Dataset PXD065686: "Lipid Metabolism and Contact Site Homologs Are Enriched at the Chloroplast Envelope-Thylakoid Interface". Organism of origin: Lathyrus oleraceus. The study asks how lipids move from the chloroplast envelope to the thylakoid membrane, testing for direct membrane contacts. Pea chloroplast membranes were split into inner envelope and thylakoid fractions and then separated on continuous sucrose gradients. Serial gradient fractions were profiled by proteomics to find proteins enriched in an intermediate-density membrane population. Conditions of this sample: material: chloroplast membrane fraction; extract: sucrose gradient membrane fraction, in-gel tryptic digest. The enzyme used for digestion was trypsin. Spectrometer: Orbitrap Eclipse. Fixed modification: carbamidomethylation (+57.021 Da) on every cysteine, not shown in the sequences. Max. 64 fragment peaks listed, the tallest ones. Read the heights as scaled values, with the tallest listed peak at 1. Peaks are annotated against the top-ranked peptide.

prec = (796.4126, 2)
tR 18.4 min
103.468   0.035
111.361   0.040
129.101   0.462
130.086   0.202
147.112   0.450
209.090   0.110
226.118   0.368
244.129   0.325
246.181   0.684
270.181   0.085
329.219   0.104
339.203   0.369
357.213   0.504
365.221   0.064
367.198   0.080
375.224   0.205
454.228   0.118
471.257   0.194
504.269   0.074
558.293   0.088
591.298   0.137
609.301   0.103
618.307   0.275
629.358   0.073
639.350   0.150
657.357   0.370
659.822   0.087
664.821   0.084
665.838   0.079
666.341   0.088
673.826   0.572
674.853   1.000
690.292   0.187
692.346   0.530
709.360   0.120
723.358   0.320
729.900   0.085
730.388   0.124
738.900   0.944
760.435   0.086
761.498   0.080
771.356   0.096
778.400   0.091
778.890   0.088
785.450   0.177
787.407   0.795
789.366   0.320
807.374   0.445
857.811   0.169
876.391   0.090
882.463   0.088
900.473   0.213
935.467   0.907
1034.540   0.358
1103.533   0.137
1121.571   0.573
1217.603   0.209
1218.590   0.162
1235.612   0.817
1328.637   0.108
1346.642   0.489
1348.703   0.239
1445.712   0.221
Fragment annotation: {"y(1)": 147.112, "y(2)": 246.181, "y(3)": 375.224, "y(4)": 504.269, "y(5)": 591.298, "y(6)": 692.346, "y(7)": 807.374, "y(8)": 935.467, "y(9)": 1034.540, "y(10)": 1121.571, "y(11)": 1235.612, "y(11)(2+)": 618.307, "y(12)": 1348.703, "y(12)(2+)": 674.853, "y(13)(2+)": 738.900, "b(2)": 244.129, "b(3)": 357.213, "b(4)": 471.257, "b(5)": 558.293, "b(6)": 657.357, "b(7)": 785.450, "b(8)": 900.473, "b(11)": 1217.603, "b(11)(2+)": 609.301, "b(12)": 1346.642, "b(12)(2+)": 673.826, "b(13)": 1445.712, "b(13)(2+)": 723.358, "y(1)-H2O": 129.101, "y(1)-NH3": 130.086, "y(7)-H2O": 789.366, "y(11)-NH3": 1218.590, "y(12)-NH3(2+)": 666.341, "y(13)-H2O(2+)": 729.900, "y(13)-NH3(2+)": 730.388, "b(2)-H2O": 226.118, "b(3)-H2O": 339.203, "b(4)-NH3": 454.228, "b(6)-H2O": 639.350, "b(8)-H2O": 882.463, "b(12)-H2O": 1328.637, "b(12)-H2O(2+)": 664.821, "a(3)": 329.219, "a(6)": 629.358, "prec-H2O(2+)": 787.407}
Likeliest peptide: DKLNSVKDTSEEVK
Match probability: 0.99
Calculated monoisotopic mass: 1590.8101 Da
Matched intensity: 90%
Bond coverage: 13 of 13
Protein: ATP synthase subunit b', chloroplastic (KIW84_020201, A0A9D5B718)
Protein's organism: Pisum sativum